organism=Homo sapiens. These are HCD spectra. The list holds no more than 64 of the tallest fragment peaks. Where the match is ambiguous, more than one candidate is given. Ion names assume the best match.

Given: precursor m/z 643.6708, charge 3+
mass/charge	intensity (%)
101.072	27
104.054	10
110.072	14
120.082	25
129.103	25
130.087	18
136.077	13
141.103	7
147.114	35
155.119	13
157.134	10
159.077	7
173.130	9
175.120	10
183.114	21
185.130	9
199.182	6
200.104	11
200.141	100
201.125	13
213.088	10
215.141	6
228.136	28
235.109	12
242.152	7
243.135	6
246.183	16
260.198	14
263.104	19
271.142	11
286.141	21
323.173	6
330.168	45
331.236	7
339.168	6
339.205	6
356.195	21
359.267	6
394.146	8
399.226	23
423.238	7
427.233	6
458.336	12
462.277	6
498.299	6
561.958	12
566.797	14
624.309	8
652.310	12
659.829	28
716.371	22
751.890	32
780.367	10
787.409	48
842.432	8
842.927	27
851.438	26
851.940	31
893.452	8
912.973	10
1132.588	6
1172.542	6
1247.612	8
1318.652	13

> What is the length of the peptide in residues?
It has 18 residues.

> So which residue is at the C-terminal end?
K, that is, lysine.

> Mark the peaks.
147.114	y1+ +K
260.198	y2+ +L
331.236	y3+ +A
462.277	y4+ +M
1132.588	y10+
566.797	y10++
1247.612	y11+ +D
624.309	y11++
1318.652	y12+ +A
659.829	y12++
716.371	y13++ +I
751.890	y14++ +A
787.409	y15++ +A
851.438	y16++ +Q
228.136	b2+ +NL
356.195	b3+ +Q
427.233	b4+ +A
129.103	y1-H2O+
130.087	y1-NH3+
842.432	y16-H2O++
842.927	y16-NH3++
339.168	b3-NH3+
200.141	a2+
157.134	AI-CO internal
185.130	AI internal
200.104	QA internal
242.152	LQ internal
271.142	QAA internal
101.072	Q immonium
104.054	M immonium
851.940	y16++ 13C

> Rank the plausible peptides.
{"NLQAAIADAEQRGEMALK": "99%"}

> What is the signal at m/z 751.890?
The signal at m/z 751.890 is annotated y14++: the last 14 residues (AIADAEQRGEMALK), charge 2+.

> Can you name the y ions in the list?
y1, y2, y3, y4, y10, y11, y12, y13, y14, y15 and y16.